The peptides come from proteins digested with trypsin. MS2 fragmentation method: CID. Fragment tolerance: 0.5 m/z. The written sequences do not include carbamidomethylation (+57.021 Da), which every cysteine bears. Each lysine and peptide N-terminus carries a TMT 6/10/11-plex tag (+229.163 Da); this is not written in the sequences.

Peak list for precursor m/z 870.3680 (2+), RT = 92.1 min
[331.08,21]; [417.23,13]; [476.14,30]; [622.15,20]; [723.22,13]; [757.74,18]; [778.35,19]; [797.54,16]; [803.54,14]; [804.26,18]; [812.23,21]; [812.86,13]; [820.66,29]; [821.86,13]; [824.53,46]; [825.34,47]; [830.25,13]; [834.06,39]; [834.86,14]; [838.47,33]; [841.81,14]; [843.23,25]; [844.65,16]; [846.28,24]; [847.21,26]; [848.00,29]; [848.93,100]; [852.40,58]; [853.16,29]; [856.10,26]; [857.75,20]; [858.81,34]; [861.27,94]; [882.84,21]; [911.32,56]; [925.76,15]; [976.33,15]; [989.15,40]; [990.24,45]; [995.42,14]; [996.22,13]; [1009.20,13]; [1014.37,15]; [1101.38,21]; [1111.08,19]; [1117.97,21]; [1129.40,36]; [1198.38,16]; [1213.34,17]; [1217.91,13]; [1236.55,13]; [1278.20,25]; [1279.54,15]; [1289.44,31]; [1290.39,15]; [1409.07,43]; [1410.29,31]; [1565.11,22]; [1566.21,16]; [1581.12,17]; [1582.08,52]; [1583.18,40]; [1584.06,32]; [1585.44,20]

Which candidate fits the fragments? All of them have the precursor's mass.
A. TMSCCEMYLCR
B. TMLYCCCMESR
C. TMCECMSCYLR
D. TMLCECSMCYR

C, that is, TMCECMSCYLR. Matched b and y ions: 4 for A, 4 for B, 9 for C and 4 for D.

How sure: very high, 99%
Fragment matches: 861.27 is parent-H2O 2+ | 911.32 is b5 | 1409.07 is y10 | 989.15 is y7 | 1129.40 is b7 | 1289.44 is b8 | 1278.20 is y9 | 1101.38 is y8-NH3 or a7 | 331.08 is b1 | 812.23 is y6-NH3 | 622.15 is b3 | 1290.39 is b8 13C | 723.22 is a4